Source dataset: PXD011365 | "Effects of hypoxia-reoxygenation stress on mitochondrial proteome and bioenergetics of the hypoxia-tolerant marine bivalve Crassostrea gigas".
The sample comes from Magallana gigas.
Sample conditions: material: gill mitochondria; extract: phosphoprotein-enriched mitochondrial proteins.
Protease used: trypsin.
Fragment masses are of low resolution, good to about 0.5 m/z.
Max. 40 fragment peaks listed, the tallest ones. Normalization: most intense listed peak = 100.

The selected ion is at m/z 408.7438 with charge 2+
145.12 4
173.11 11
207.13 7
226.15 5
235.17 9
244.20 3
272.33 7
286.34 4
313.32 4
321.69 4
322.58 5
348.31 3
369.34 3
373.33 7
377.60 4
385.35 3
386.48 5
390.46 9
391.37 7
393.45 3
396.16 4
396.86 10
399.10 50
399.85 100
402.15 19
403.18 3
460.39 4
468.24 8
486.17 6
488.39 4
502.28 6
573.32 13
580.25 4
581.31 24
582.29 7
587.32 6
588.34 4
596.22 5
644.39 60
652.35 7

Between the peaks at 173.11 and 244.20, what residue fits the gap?
Delta = 71.09; match: alanine (A) (residue mass 71.04).

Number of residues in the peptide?
Residue count: 8.

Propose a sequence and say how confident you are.
ATALELAK (99%)

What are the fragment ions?
a2 145.12
b2 173.11
b3-H2O 226.15
b3 244.20
p-H2O++ 399.85
y4 460.39
b5-H2O 468.24
b5 486.17
y5 573.32
b6-H2O 581.31
b6-H2O isotope 582.29
y6 644.39
b7-H2O 652.35

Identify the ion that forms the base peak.
The annotation at m/z 399.85 is p-H2O++, which stands for the whole peptide after loss of water.

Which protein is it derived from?
Retinol dehydrogenase 14 (CGI_10005930, K1Q627), residues 41 to 48 (other genes whose proteins hold it: 1).

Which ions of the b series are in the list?
b2, b3 and b5.